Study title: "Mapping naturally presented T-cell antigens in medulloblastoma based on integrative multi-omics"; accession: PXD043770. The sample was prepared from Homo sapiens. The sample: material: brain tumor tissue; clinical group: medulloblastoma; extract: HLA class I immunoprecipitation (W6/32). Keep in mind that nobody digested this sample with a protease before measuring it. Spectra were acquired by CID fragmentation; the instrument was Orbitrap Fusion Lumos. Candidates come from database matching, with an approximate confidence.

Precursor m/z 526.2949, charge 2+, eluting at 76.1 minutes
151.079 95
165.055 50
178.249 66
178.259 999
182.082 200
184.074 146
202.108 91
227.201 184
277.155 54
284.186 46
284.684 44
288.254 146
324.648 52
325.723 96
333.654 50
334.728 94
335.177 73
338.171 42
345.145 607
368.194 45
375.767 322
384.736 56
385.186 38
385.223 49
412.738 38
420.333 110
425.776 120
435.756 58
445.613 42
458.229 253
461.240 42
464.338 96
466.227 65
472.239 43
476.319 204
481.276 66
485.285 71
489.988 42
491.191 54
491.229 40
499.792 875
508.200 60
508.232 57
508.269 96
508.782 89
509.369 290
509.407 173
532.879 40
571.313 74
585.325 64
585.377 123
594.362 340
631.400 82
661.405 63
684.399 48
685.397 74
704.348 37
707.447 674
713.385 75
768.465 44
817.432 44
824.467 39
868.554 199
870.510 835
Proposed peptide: (pyro)-QAGKILLYY [0.99]
Mods: cyclisation to pyroglutamate on the N-terminus
Calculated monoisotopic mass: 1050.5750 Da
Error: +0.3 ppm
Intensity explained: 34%
Bond coverage: 5 of 8
Protein match: Heparan-alpha-glucosaminide N-acetyltransferase (HGSNAT, Q68CP4)
Residues: 516-524
Protein's organism: Homo sapiens
Precursor neutral mass: 1050.575 Da
Stretches of unproven order: Q1-K4
Peak identities: 182.082 -> y1 | 345.145 -> y2 | 368.194 -> b4 | 435.756 -> b8++ | 458.229 -> y3 | 481.276 -> b5 | 571.313 -> y4 | 594.362 -> b6 | 684.399 -> y5 | 707.447 -> b7 | 870.510 -> b8